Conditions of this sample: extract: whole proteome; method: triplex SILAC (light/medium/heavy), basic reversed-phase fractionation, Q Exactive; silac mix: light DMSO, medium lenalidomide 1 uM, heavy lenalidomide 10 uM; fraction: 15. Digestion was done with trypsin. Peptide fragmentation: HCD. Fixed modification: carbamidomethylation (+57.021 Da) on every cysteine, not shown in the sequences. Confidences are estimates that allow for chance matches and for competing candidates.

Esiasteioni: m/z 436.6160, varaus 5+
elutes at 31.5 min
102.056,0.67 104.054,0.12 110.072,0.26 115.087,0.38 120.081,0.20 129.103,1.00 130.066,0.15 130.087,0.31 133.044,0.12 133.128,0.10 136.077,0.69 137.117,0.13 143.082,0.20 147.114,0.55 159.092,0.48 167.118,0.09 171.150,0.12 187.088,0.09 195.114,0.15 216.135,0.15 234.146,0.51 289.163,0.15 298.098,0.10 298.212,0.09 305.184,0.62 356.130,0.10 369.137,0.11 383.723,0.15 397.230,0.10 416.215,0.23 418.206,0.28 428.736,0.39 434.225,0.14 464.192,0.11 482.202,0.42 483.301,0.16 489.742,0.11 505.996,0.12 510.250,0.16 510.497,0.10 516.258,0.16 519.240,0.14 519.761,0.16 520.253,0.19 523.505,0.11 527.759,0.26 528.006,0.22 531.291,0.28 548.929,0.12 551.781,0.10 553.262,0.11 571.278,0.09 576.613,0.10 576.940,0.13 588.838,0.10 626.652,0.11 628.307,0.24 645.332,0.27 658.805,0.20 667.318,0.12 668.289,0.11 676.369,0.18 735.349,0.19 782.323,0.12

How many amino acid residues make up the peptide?
It has 19 residues.

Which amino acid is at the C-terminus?
It is lysine (K).

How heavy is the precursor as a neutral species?
2178.044 Da, obtained as 5 × (m/z − 1.00728).

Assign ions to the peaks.
147.11	y1+ +K
234.15	y2+ +S
305.18	y3+ +A
434.23	y4+ +E
735.35	y7+ +AET
489.74	y9++ +DK
571.28	y10++ +Y
143.08	b2+ +AA
553.26	b5+ +CHL
519.76	b9++
658.81	b11++ +YD
548.93	b14+++ +KAE
129.10	y1-H2O+
130.09	y1-NH3+
216.14	y2-H2O+
416.22	y4-H2O+
115.09	a2+
369.14	int. ACH
102.06	immonium E
110.07	immonium H
133.04	immonium C(cam)
136.08	immonium Y

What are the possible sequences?
AACHLKLEDYDKAETEASK, confident, 99%